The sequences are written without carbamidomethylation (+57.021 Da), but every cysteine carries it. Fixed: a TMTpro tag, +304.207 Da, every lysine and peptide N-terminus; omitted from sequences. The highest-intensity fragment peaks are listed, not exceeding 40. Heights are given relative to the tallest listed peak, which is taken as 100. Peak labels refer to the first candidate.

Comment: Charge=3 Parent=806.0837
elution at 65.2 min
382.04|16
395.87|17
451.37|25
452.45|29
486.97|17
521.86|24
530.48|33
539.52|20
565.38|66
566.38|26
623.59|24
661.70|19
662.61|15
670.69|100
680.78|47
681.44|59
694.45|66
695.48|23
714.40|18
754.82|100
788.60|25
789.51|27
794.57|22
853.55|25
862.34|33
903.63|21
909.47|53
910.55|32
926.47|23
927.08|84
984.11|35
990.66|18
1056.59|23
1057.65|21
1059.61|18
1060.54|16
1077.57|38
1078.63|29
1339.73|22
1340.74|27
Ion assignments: 451.37 y1 +K, 565.38 y2 +N, 694.45 y3 +E, 909.47 y5 +SQ, 1056.59 y6 +F, 1339.73 y9 +PAD, 670.69 y9 2+, 395.87 b5 2+, 903.63 b6 +L, 452.45 b6 2+, 990.66 b7 +S, 1077.57 b8 +S, 539.52 b8 2+, 623.59 b10 2+ +PA, 680.78 b11 2+ +D, 754.82 b12 2+ +F, 862.34 b14 2+ +SQ, 926.47 b15 2+ +E, 1059.61 b8-H2O, 530.48 b8-H2O 2+, 566.38 y2 13C, 695.48 y3 13C, 910.55 y5 13C, 1078.63 b8 13C
Peptide call: HSGGFLSSPADFSQENK - confident
Modifications: only the fixed ones; Formula: C94[13C]14H164N24[15N]4O34; Matched intensity: 66%; Cleavages seen: 10 of 16; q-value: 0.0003; Organism: Homo sapiens; Order not fixed by the main ion series: H1-F5, P9-A10, S13-Q14

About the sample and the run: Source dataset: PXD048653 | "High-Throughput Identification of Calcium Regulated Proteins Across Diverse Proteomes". Biological source: Homo sapiens. Sample details: strain: HEK293T; material: cell lysate, soluble fraction after heating; treatment: thermal gradient 42-62 °C (PISA); fraction: 3. Digestion was done with trypsin. The fragmentation method was CID, and the measurements were made on Orbitrap Eclipse. Expect fragment mass errors of up to 0.5 m/z.